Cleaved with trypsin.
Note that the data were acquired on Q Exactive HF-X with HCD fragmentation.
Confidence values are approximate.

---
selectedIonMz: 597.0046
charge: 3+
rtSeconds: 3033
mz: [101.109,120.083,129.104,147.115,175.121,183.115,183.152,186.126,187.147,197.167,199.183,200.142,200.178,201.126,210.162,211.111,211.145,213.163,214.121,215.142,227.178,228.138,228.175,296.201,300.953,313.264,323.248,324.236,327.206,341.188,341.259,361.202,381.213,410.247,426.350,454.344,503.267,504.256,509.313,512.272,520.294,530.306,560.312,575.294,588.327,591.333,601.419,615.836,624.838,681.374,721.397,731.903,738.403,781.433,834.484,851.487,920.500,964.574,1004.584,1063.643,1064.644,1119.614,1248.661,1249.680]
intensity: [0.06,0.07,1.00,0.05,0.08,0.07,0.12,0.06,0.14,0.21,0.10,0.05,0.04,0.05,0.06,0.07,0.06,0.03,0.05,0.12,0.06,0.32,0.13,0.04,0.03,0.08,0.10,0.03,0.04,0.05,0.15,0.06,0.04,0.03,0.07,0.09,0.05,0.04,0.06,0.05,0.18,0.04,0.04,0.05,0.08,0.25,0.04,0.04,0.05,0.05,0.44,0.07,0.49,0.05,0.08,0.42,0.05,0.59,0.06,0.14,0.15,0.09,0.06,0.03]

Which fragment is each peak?
y1 +K = 147.12, y3 +YA = 381.21, y4 +K = 509.31, y6 +PD = 721.40, y6++ = 361.20, y7 +I = 834.48, y9 +GL = 1004.58, y10 +N[Deamidated] = 1119.61, y10++ = 560.31, y11 +E = 1248.66, y11++ = 624.84, y12++ +L = 681.37, y13++ +T = 731.90, y14++ +V = 781.43, b2 +IN = 228.14, b3 +V = 327.21, y1-H2O = 129.10, y2-NH3 = 201.13, y11-H2O++ = 615.84, b2-NH3 = 211.11, b4-H2O = 410.25, a2 = 200.14, precursor-NH3+++ = 591.33, int(PDK) = 341.19, imm K = 101.11

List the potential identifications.
INVTLEN[Deamidated]GLIPDKYAK, 99%

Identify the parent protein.
YbhB/YbcL family Raf kinase inhibitor-like protein (KII88_00205, A0AB35FVS3, Leuconostoc gelidum), residues 3 to 18; the same sequence is also encoded elsewhere (other genes: 1).

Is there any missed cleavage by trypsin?
Missed cleavage count: 1; located after K13.